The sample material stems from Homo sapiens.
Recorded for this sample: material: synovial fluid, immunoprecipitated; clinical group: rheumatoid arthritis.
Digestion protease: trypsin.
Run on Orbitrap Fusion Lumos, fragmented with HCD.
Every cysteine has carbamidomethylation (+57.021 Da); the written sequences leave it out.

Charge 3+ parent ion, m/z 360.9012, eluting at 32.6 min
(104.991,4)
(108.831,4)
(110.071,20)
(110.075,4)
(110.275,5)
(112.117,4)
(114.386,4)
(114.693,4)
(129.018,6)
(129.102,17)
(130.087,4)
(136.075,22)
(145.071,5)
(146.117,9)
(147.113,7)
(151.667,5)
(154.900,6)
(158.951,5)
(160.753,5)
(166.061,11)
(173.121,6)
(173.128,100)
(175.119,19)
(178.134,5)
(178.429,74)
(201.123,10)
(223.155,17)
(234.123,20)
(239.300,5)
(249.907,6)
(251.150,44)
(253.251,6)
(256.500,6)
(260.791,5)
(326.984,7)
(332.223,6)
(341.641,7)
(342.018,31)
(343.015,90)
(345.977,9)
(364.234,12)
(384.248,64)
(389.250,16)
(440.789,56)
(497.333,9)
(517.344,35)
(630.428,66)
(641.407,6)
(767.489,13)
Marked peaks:
175.119,y1
389.250,y3
517.344,y4
630.428,y5
767.489,y6
384.248,y6++
256.500,y6+++
440.789,y7++
497.333,y8++
201.123,b2
173.128,a2
223.155,internal LH-CO
251.150,internal LH
364.234,internal LLH
110.071,imm. H
Peptide matches: {"SLLHLKTIR": 0.99}
Modifications: none
Monoisotopic mass: 1079.6815 Da
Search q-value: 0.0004
Order not fixed by the main ion series: T7-I8